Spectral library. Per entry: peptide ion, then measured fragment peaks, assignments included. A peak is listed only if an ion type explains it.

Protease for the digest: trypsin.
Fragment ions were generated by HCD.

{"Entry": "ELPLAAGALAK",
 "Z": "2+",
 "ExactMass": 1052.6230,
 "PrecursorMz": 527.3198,
 "mz_array": [102.055,129.102,130.086,147.113,183.149,211.144,215.139,218.150,225.124,242.150,243.133,271.140,282.181,313.187,322.176,331.234,353.219,402.272,406.256,410.240,459.293,481.278,530.330,601.367,714.452,811.504],
 "intensity_array": [7,10,4,13,61,31,77,14,6,4,11,7,14,6,8,8,6,4,55,6,15,16,28,100,49,46],
 "assignment": ["a1","y1-18","y1-17","y1","internal LP-28","internal LP","a2","y2","b2-18","internal GAL","b2","internal AAGA","internal PLA","internal LAAG","b3-18","y3","internal PLAA","y4","y9^2","internal PLAAG","y5","internal PLAAGA","y6","y7","y8","y9"]}
Estimated confidence: high, 99%

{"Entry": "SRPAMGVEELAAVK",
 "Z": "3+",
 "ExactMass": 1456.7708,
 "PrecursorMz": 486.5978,
 "mz_array": [102.055,104.053,129.102,130.086,147.113,157.097,227.114,241.082,244.141,246.181,259.093,300.650,317.219,385.209,388.257,412.230,501.340,515.277,543.272,572.297,600.293,630.384,671.365,699.363,741.416,759.425,828.405,957.447],
 "intensity_array": [20,17,29,8,21,5,12,5,8,13,6,8,14,6,25,19,13,8,13,19,100,21,29,26,6,29,8,9],
 "assignment": ["E immonium","M immonium","y1-18","y1-17","y1","internal GV","b2-17","internal EE-18","b2","y2","internal EE","b6^2","y3","internal ELAA","y4","b4","y5","a5","b5","a6","b6","y6","a7","b7","y7-18","y7","b8","b9"]}
Estimated confidence: high, 99%

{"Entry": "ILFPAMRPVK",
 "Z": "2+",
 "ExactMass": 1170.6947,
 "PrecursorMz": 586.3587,
 "mz_array": [104.053,120.081,129.102,130.086,141.102,147.113,169.097,199.181,217.134,227.176,245.129,399.737,456.239,473.271,630.376,652.362,701.413,781.441,798.466,945.534,1058.621],
 "intensity_array": [4,42,9,7,5,12,5,51,5,47,3,54,7,15,8,4,21,7,100,35,6],
 "assignment": ["M immonium","F immonium","y1-18","y1-17","internal PA-28","y1","internal PA","a2","internal FP-28","b2","internal FP","y7^2","internal PAMR","y8^2","y5","internal PAMRPV","y6","y7-17","y7","y8","y9"]}
Estimated confidence: high, 99%

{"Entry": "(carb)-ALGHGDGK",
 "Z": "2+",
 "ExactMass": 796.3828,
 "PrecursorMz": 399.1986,
 "mz_array": [110.071,115.050,129.102,130.086,147.113,167.093,186.124,187.108,195.088,204.134,228.135,257.125,285.635,310.115,342.177,367.136,376.183,513.242,552.253,570.263,665.333,683.347],
 "intensity_array": [67,35,70,31,33,10,20,8,28,81,14,26,44,20,39,29,49,29,16,100,9,26],
 "assignment": ["H immonium","b1","y1-18","y1-17","y1","internal GH-28","y2-18","y2-17","internal GH","y2","b2","y5^2","y6^2","internal HGD","y7^2","internal GHGD","y4","y5","y6-18","y6","y7-18","y7"]}
Estimated confidence: fairly high, 90%

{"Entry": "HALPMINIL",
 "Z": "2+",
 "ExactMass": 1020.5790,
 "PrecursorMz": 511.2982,
 "mz_array": [104.053,110.071,132.102,200.139,209.103,228.134,245.186,304.177,322.188,419.240,456.227,550.281,635.369,663.364,749.414,777.408],
 "intensity_array": [31,34,13,24,37,20,11,31,55,9,14,100,10,43,12,62],
 "assignment": ["M immonium","H immonium","y1","internal IN-28","b2","internal IN","y2","b3-18","b3","b4","internal PMIN","b5","a6","b6","a7","b7"]}
Estimated confidence: high, 99%

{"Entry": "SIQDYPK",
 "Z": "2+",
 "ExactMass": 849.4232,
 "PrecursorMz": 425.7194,
 "mz_array": [101.071,129.102,130.086,136.076,147.113,173.129,201.124,226.155,244.093,244.166,316.656,407.157,407.229,522.257,632.305,633.289,650.315],
 "intensity_array": [9,7,4,15,8,100,6,9,9,37,2,6,12,5,8,16,20],
 "assignment": ["Q immonium","y1-18","y1-17","Y immonium","y1","a2","b2","y2-18","internal QD","y2","y5-18^2","internal QDY","y3","y4","y5-18","y5-17","y5"]}
Estimated confidence: high, 99%